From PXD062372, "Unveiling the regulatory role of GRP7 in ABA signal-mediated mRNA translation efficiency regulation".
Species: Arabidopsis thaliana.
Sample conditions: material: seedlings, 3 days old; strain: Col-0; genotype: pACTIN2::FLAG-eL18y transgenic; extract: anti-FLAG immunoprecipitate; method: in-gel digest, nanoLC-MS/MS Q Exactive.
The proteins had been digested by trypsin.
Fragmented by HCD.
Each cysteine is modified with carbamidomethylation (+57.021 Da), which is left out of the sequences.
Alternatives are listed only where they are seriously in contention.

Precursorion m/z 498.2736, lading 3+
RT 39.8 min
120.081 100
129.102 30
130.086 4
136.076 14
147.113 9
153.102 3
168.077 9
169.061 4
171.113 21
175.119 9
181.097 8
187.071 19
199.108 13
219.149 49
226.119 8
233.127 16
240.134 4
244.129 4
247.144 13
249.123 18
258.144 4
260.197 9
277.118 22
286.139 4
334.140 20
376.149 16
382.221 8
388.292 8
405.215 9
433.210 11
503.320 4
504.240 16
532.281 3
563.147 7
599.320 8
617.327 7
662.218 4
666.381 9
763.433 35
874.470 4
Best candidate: VFEGVPTPYDKIK (prob. 99%)
Modified residues: none | Molecular formula: C71H109N15O20 | Mass error: +1.1 ppm | Matched intensity: 84% | Backbone bonds with an ion: 9 of 12 | Precursor neutral mass: 1491.799 Da | Order not fixed by the main ion series: V1-F2, E3-G4, P6-T7
Fragment ions:
imm F	120.081
y1-H2O	129.102
y1-NH3	130.086
imm Y	136.076
y1	147.113
internal EG-H2O	169.061
internal PT-CO	171.113
internal PT-H2O	181.097
internal EG	187.071
internal PT	199.108
a2	219.149
internal DK	244.129
b2	247.144
internal FE-CO	249.123
y2	260.197
internal FE	277.118
internal EGV	286.139
internal FEG	334.140
internal PYD	376.149
y6++	382.221
y3	388.292
a4	405.215
b4	433.210
y4	503.320
b5	532.281
internal PYDKI	617.327
y5	666.381
y6	763.433